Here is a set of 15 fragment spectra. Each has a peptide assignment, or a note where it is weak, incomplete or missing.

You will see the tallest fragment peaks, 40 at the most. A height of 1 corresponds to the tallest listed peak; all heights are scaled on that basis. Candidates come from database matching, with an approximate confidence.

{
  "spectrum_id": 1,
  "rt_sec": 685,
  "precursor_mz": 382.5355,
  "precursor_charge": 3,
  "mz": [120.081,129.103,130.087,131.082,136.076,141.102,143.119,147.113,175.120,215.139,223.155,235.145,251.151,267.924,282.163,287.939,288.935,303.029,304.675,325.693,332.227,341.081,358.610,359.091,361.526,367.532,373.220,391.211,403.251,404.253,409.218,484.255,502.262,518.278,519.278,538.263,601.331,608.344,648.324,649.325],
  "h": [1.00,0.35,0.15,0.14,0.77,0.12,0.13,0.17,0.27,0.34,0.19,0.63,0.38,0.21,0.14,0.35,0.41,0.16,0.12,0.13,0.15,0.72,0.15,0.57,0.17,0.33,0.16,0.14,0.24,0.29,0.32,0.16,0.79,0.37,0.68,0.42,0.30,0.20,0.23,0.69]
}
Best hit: HLTGEFEK(cam)K
Confidence in the match: fair, 70%
Other contenders: none
Neutral mass: 1144.585 Da
Assignments:
y1 +K	147.11
y2 +K(cam)	332.23
y4 +FE	608.34
y4++	304.68
b2 +HL	251.15
b4 +TG	409.22
b5 +E	538.26
y1-H2O	129.10
y1-NH3	130.09
b4-H2O	391.21
a2	223.16
immonium F	120.08

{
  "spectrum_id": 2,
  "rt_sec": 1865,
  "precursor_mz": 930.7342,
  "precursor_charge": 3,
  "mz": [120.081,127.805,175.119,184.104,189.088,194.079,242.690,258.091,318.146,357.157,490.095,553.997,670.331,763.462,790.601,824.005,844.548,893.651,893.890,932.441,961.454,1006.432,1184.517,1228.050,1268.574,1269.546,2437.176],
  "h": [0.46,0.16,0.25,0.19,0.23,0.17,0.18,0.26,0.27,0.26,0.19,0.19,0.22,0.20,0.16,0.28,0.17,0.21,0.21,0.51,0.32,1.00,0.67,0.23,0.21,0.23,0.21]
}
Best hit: TSFSPC(cam)VPQC(cam)QTQ(deam)GSYGSFTEQHR
Confidence in the match: tentative, 40%
Other contenders: TSFSPC(cam)VPQC(cam)Q(deam)TQGSYGSFTEQHR (speculative, 35%); TSFSPC(cam)VPQ(deam)C(cam)QTQGSYGSFTEQHR (speculative, 10%)
The peaks do not settle the modification site.
Protein match: Keratinocyte proline-rich protein (KPRP, Q5T749)
Neutral mass: 2789.181 Da
Assignments (best match):
y1 +R	175.12
y5	670.33
y8 +GSF	961.45
y11 +GSY	1268.57
y15++	893.89
y17++ +PQ	1006.43
y20++ +PC(cam)V	1184.52
b2 +TS	189.09
b3-H2O	318.15
int(PC(cam))	258.09
immonium F	120.08

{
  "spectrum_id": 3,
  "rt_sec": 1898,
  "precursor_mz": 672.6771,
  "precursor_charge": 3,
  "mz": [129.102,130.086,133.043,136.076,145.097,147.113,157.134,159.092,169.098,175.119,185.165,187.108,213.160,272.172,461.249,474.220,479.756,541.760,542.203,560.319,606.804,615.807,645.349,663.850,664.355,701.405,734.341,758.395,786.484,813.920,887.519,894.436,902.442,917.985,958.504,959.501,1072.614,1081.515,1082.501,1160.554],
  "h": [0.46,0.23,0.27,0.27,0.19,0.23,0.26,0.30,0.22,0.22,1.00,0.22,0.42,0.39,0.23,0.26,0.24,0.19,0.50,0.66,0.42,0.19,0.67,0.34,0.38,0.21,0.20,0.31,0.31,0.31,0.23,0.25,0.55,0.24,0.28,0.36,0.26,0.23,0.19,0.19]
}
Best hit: VLC(cam)QGLK(cam)DSPC(cam)QLEALK
Confidence in the match: speculative, 35%
Other contenders: none
Neutral mass: 2015.009 Da
Assignments:
y1 +K	147.11
y8	958.50
y8++	479.76
y10 +DS	1160.55
y13++ +GLK(cam)	758.40
y15++ +C(cam)Q	902.44
b2 +VL	213.16
y1-H2O	129.10
y1-NH3	130.09
y14-NH3++	813.92
a2	185.17
immonium C(cam)	133.04

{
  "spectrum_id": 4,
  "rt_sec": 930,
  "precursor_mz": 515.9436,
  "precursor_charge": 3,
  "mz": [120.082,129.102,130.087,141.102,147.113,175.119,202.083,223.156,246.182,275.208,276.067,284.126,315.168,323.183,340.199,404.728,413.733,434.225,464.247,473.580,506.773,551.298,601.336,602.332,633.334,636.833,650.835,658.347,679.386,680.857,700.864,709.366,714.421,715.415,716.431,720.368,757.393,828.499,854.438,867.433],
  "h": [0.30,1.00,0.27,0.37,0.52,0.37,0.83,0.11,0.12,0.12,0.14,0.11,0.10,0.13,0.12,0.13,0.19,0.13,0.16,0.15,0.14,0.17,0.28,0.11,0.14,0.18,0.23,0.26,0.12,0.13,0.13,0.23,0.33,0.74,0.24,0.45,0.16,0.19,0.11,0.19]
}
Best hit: KH(cam)LDKFSSYHVK
Confidence in the match: tentative, 50%
Other contenders: (cam)-KHLDKFSSYHVK (speculative, 15%); K(cam)HLDKFSSYHVK (speculative, 10%)
The peaks do not settle the modification site.
Neutral mass: 1544.809 Da
Assignments (best match):
y1 +K	147.11
y2 +V	246.18
y5 +SYH	633.33
y6 +S	720.37
y7 +F	867.43
y7++	434.23
y11++	709.37
b2 +KH(cam)	323.18
b4 +LD	551.30
b5 +K	679.39
b5++	340.20
b6++ +F	413.73
b10++	650.84
y1-H2O	129.10
y1-NH3	130.09
b6-H2O++	404.73
immonium F	120.08

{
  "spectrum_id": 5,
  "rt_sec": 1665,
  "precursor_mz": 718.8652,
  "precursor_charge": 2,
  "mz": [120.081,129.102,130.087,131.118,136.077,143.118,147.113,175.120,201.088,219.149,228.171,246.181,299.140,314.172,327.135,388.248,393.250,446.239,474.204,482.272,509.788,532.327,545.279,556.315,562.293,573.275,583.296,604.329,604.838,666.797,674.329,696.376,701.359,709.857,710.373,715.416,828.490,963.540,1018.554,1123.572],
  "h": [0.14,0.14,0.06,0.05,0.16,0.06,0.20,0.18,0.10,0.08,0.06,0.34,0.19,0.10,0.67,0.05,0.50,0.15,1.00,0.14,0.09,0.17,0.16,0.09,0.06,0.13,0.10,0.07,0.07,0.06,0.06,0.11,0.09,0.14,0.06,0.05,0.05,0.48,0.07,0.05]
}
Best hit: AELC(cam)PGLLHPSSR
Confidence in the match: firm, 99%
Other contenders: none
Mods: carbamidomethylation on C4
Protein match: Ribonuclease inhibitor (RNH1, P13489)
Neutral mass: 1435.716 Da
Assignments:
y1 +R	175.12
y4 +PSS	446.24
y5 +H	583.30
y6 +L	696.38
y9 +PGL	963.54
y9++	482.27
y10 +C(cam)	1123.57
y10++	562.29
b2 +AE	201.09
b3 +L	314.17
b4 +C(cam)	474.20

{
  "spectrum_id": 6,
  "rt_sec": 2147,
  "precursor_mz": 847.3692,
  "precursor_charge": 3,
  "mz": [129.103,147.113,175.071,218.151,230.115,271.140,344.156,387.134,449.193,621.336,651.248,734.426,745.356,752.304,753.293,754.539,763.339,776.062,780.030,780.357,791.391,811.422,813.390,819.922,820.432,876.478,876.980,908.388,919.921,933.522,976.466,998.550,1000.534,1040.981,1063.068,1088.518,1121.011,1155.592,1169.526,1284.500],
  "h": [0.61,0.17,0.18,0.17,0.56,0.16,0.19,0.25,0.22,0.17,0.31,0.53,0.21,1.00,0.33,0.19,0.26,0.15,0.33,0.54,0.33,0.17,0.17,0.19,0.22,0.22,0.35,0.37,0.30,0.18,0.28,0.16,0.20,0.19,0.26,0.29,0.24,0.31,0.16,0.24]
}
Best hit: DSPC(cam)Q(deam)LEALKLESC(cam)GVTSDNC(cam)R
Confidence in the match: firm, 98%
Other contenders: none
Mods: carbamidomethylation on C4, deamidation on Q5, carbamidomethylation on C14 and carbamidomethylation on C21
Protein match: Ribonuclease inhibitor (RNH1, P13489)
Neutral mass: 2539.086 Da
Assignments:
y3 +NC(cam)R	449.19
y5 +SD	651.25
y6 +T	752.30
y8 +GV	908.39
y11 +ESC(cam)	1284.50
y13++ +KL	763.34
y16++ +EAL	919.92
y17++ +L	976.47
y18++ +Q(deam)	1040.98
y19++ +C(cam)	1121.01
y20++ +P	1169.53
a2	175.07
int(PC(cam)Q(deam))	387.13

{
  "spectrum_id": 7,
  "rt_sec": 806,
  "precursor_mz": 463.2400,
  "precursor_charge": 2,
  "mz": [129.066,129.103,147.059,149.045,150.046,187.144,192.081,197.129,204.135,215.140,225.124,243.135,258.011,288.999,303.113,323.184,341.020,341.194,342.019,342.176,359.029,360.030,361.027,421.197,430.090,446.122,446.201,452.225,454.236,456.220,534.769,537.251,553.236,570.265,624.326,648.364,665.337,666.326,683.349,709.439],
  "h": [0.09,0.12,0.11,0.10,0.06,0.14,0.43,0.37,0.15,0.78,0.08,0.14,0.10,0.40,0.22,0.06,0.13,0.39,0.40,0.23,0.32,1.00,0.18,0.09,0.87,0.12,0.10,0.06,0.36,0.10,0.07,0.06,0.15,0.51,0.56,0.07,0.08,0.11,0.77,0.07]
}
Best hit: EILNN(deam)HGK
Confidence in the match: firm, 98%
Other contenders: none
Mods: deamidation on N5
Protein match: Cyclic GMP-AMP synthase (CGAS, Q8N884)
Neutral mass: 924.465 Da
Assignments:
y2 +GK	204.14
y3 +H	341.19
y4 +N(deam)	456.22
y5 +N	570.27
y6 +L	683.35
y6++	342.18
b2 +EI	243.14
y1-H2O	129.10
y3-H2O	323.18
y5-NH3	553.24
y6-NH3	666.33
b2-H2O	225.12
a2	215.14
precursor-H2O++	454.24

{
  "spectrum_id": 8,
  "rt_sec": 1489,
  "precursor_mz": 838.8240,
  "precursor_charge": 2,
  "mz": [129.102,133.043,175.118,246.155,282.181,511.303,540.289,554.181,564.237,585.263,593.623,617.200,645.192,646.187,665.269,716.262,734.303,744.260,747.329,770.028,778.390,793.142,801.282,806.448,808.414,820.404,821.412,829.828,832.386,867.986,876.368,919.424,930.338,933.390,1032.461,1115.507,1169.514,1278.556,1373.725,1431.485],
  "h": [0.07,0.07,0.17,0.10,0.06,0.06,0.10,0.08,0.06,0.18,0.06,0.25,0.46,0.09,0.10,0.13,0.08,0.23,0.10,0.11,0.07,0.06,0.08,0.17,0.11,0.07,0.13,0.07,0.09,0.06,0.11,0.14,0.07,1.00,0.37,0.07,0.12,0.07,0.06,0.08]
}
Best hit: C(pyrocam)GFC(cam)HVGEEENEAR
Confidence in the match: fair, 70%
Other contenders: none
Neutral mass: 1675.633 Da
Assignments:
y1 +R	175.12
y2 +A	246.16
y6	747.33
y7 +E	876.37
y8 +G	933.39
y9 +V	1032.46
y10 +H	1169.51
y10++	585.26
y11++ +C(cam)	665.27
b5	645.19
b6 +V	744.26
b7 +G	801.28
b8 +E	930.34
b12	1431.49
b12++	716.26
a5	617.20
precursor-H2O++	829.83
immonium C(cam)	133.04

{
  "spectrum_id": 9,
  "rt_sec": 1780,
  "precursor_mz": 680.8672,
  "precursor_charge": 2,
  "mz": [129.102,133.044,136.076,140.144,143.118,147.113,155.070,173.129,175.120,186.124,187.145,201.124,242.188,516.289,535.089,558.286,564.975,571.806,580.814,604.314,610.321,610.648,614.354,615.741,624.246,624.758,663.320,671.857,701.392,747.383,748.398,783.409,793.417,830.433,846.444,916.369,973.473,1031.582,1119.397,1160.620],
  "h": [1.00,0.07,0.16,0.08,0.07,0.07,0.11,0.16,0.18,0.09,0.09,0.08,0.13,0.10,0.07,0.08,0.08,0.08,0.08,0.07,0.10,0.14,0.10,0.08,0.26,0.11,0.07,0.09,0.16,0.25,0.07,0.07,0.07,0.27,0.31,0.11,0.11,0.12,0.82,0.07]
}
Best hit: SLEK(cam)VC(cam)ADLIR
Confidence in the match: fair, 75%
Other contenders: none
Neutral mass: 1359.720 Da
Assignments:
y1 +R	175.12
y6	747.38
y7 +V	846.44
y8 +K(cam)	1031.58
y8++	516.29
y9 +E	1160.62
y9++	580.81
b2 +SL	201.12
b5 +EK(cam)V	614.35
y9-H2O++	571.81
a2	173.13
precursor-H2O++	671.86
immonium C(cam)	133.04

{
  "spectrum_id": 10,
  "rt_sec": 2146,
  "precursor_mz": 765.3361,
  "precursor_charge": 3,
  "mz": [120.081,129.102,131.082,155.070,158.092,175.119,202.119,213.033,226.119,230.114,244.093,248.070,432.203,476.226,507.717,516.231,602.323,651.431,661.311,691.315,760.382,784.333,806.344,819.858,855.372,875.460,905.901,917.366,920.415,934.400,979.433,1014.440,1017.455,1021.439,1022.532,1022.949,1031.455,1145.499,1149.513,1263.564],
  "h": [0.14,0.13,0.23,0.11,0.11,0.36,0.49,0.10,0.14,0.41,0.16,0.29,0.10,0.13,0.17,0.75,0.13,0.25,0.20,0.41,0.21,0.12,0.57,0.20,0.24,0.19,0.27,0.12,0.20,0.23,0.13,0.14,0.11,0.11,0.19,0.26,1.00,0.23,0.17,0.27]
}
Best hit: (cam)-TAFFHVC(cam)TQNPQDSQWDR
Confidence in the match: fair, 65%
Other contenders: none
Neutral mass: 2292.986 Da
Assignments:
y1 +R	175.12
y3 +WD	476.23
y5 +SQ	691.32
y6 +D	806.34
y7 +Q	934.40
y8 +P	1031.46
y8++	516.23
y9 +N	1145.50
b2 +(cam)-TA	230.11
b5 +FFH	661.31
b6 +V	760.38
b7 +C(cam)	920.42
b9 +TQ	1149.51
b10 +N	1263.56
y1-NH3	158.09
y8-NH3++	507.72
a1	131.08
a2	202.12
int(PQ)	226.12
int(QD)	244.09
int(FFH)	432.20
immonium F	120.08

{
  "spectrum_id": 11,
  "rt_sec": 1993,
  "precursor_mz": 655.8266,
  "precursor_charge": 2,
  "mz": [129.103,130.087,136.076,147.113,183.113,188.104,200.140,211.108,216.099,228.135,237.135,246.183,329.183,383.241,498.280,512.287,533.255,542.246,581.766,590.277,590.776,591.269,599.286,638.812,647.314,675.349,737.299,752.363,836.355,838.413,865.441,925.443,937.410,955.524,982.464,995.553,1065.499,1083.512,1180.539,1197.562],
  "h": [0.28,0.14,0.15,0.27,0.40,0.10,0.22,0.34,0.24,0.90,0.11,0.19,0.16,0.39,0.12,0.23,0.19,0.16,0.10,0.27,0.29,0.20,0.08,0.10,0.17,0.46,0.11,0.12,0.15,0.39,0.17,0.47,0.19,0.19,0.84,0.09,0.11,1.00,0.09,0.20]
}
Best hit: LNTGSYYEHVK
Confidence in the match: firm, 99%
Other contenders: none
Mods: none
Protein match: Cyclic GMP-AMP synthase (CGAS, Q8N884)
Neutral mass: 1309.639 Da
Assignments:
y1 +K	147.11
y2 +V	246.18
y3 +H	383.24
y4 +E	512.29
y5 +Y	675.35
y6 +Y	838.41
y7 +S	925.44
y8 +G	982.46
y9 +T	1083.51
y10 +N	1197.56
y10++	599.29
b2 +LN	228.14
b3 +T	329.18
y1-H2O	129.10
y1-NH3	130.09
y9-H2O	1065.50
y9-H2O++	533.26
y10-NH3	1180.54
y10-H2O++	590.28
b2-NH3	211.11
a2	200.14
precursor-NH3++	647.31
int(NT-CO)	188.10
int(NT)	216.10
int(HV)	237.14
immonium Y	136.08
y10-H2O++ M+1	590.78

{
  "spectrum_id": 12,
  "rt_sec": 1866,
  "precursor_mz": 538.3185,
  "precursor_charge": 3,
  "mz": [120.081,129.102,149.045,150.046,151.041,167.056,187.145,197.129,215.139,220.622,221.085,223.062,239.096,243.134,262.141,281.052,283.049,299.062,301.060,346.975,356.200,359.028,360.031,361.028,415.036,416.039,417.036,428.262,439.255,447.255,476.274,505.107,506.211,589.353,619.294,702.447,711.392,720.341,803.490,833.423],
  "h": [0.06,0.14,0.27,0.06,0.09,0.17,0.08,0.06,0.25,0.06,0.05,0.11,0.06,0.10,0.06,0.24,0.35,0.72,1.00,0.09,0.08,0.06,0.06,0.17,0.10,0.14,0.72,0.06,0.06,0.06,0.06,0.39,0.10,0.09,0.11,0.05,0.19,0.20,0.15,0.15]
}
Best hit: not identified
Neutral mass: 1611.934 Da

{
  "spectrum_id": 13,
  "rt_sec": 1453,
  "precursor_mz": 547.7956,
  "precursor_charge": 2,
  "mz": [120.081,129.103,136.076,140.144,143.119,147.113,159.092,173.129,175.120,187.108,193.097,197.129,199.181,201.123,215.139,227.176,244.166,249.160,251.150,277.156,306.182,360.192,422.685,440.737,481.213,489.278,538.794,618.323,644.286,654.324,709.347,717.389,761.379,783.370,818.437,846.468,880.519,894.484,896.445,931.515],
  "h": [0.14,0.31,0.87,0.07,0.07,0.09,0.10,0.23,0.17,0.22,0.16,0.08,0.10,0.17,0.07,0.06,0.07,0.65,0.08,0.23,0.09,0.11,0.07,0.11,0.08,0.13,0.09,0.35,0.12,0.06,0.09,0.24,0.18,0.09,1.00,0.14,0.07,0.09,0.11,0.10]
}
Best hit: YLTVQ(deam)NTVR
Confidence in the match: firm, 98%
Other contenders: none
Mods: deamidation on Q5
Protein match: Acyl-coenzyme A thioesterase 9, mitochondrial (ACOT9, Q9Y305)
Neutral mass: 1093.577 Da
Assignments:
y1 +R	175.12
y4 +NTV	489.28
y5 +Q(deam)	618.32
y6 +V	717.39
y7 +T	818.44
y8 +L	931.52
b2 +YL	277.16
b3-H2O	360.19
a2	249.16
precursor-H2O++	538.79
int(TV-CO)	173.13
int(LT-H2O)	197.13
int(TV)	201.12
int(LT)	215.14
immonium Y	136.08

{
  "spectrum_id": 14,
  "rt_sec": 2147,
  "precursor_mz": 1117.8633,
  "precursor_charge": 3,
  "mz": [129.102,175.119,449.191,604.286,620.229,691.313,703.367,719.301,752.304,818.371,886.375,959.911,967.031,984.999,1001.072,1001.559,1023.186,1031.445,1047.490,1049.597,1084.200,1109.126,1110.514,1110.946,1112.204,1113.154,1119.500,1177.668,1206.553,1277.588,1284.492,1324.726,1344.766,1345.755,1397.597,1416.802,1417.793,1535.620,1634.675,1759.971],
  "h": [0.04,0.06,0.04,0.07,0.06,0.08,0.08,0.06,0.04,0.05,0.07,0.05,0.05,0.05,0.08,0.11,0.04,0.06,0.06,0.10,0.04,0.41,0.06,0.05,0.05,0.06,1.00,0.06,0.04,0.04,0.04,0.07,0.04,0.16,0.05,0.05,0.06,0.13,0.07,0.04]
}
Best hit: VLC(cam)QGLKDSPC(cam)QLE(me)ALKLESC(cam)GVTSDNC(cam)R
Confidence in the match: speculative, 20%
Other contenders: VLC(cam)QGLKD(me)SPC(cam)QLEALKLESC(cam)GVTSDNC(cam)R (speculative, 5%)
The peaks do not settle the modification site.
Neutral mass: 3350.568 Da
Assignments (best match):
y1 +R	175.12
y3 +NC(cam)	449.19
y6 +TSD	752.30
y11	1284.49
y12 +L	1397.60
y18++	1047.49
precursor-NH3+++	1112.20

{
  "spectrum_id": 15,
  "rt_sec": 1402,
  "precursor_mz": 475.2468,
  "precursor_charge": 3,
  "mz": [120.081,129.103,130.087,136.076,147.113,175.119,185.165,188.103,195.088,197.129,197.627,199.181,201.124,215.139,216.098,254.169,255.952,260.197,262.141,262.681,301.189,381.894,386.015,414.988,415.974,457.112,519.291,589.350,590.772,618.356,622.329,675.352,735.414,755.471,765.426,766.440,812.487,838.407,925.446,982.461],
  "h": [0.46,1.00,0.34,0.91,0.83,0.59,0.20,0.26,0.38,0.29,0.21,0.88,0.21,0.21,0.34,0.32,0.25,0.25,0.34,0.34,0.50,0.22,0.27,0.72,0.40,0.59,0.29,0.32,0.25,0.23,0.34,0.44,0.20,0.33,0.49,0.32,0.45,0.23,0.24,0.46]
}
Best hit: LLNTGSYYEHVK
Confidence in the match: good, 90%
Other contenders: none
Mods: none
Protein match: Cyclic GMP-AMP synthase (CGAS, Q8N884)
Neutral mass: 1422.719 Da
Assignments:
y1 +K	147.11
y5	675.35
y6 +Y	838.41
y7 +S	925.45
y8 +G	982.46
y1-H2O	129.10
y1-NH3	130.09
y10-NH3++	590.77
a2	199.18
immonium Y	136.08

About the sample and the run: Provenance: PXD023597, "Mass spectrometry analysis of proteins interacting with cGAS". The sample is from Homo sapiens. Cell lysates immunoprecipitated with S-protein agarose; eluates separated by SDS-PAGE, whole lane cut into 2-mm slices, trypsin-digested, analysed by LC-MS/MS on an Orbitrap Elite; searched with Proteome Discoverer 2.3 against human UniProt. Sample conditions: strain: HEK293A; material: cell lysate immunoprecipitate; extract: S-protein agarose pull-down, SDS-PAGE gel slices, trypsin digest. Digestion: trypsin. Instrument = LTQ Orbitrap Elite; fragmentation = HCD.